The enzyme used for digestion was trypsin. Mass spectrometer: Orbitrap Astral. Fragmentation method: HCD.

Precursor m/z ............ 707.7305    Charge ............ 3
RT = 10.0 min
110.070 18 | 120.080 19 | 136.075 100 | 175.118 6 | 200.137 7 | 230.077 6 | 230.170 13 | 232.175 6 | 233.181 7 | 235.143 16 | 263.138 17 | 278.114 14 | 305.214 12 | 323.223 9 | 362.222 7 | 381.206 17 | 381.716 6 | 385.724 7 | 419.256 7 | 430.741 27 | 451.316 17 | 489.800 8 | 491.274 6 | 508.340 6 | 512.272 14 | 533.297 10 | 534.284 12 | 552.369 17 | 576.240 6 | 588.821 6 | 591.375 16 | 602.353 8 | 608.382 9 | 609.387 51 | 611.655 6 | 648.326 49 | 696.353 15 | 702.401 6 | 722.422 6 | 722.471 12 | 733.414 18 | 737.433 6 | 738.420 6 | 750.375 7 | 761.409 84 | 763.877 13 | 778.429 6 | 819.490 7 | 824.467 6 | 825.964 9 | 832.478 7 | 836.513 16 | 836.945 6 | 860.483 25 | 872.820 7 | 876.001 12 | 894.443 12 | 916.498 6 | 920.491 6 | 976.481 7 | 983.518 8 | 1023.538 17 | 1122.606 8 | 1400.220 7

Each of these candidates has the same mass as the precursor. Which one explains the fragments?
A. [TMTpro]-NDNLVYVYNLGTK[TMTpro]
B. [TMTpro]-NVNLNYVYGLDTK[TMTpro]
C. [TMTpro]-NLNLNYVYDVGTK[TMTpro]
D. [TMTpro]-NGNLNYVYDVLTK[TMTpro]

Candidate A: [TMTpro]-NDNLVYVYNLGTK[TMTpro]. Ion matches (b and y): 13 for A, 3 for B, 5 for C and 3 for D.

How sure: firm
Matched peaks:
  136.075 immonium Y
  230.077 internal-DN
  235.143 internal-VY-CO
  263.138 internal-VY
  278.114 internal-YN
  305.214 intact tag
  419.256 b1
  451.316 y1
  534.284 b2
  552.369 y2
  591.375 y3-H2O
  609.387 y3
  648.326 b3
  722.471 y4
  733.414 a4
  737.433 y10++
  761.409 b4
  819.490 y5-NH3
  832.478 a5
  836.513 y5
  860.483 b5
  1023.538 b6
  1122.606 b7